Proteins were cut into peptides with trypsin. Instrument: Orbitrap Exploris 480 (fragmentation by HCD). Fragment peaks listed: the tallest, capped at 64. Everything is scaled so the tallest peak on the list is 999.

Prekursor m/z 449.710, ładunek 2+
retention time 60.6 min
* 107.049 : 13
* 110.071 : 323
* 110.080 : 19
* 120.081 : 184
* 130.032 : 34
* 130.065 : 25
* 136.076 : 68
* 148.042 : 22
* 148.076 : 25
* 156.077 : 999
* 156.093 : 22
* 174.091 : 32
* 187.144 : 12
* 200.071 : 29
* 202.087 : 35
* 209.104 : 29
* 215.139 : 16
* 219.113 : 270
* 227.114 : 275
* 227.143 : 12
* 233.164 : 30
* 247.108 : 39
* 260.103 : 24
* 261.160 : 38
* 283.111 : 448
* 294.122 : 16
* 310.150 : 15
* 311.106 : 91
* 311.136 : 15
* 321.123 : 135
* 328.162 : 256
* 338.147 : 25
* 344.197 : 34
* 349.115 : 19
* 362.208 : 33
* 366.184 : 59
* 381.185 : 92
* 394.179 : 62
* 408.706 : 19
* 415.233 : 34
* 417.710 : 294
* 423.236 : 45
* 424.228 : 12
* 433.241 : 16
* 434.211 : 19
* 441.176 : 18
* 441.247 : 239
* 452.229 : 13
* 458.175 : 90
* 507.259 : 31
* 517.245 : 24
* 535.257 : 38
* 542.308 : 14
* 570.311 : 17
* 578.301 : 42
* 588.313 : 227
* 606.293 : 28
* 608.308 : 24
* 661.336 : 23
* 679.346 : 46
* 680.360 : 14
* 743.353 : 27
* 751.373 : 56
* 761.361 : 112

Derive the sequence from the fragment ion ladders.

Precursor neutral mass is 897.405 Da (m/z 449.710, charge state 2+).

The y series goes from the C-terminus, and its starting value is water plus a proton (19.018):
y1 156.077: +137.059 = H
y2 227.114: +71.037 = A
y3 328.162: +101.048 = T
y4 441.247: +113.085 = L/I
y5 588.313: +147.066 = F
y6 751.373: +163.060 = Y
Subtract the last y ion from the whole peptide (MH+): 147.04 = M(+15.99)

b-ion ladder, read starting at the N-terminus, from a single proton (1.007):
b2 311.106: +310.099 = a mass that would fit M(+15.99) + Y
b3 458.175: +147.069 = F

Match = M[Oxidation]YFLTAH, mass (calc.) = 897.405 Da. The steps do not tell L from I, so the letters chosen there are not shown by the ladders.

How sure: 99%
Labelled peaks:
110.071	imm(H)
120.081	imm(F)
136.076	imm(Y)
156.077	y1
187.144	LT-CO internal
209.104	y2-H2O
215.139	LT internal
227.114	y2
233.164	FL-CO internal
247.108	b2-CH4SO
261.160	FL internal
283.111	a2
310.150	y3-H2O
311.106	b2
328.162	y3
344.197	FLT-H2O internal
362.208	FLT internal
394.179	b3-CH4SO
417.710	parent-CH4SO²⁺
423.236	y4-H2O
433.241	FLTA internal
441.247	y4
458.175	b3
507.259	b4-CH4SO
588.313	y5
608.308	b5-CH4SO
679.346	b6-CH4SO
751.373	y6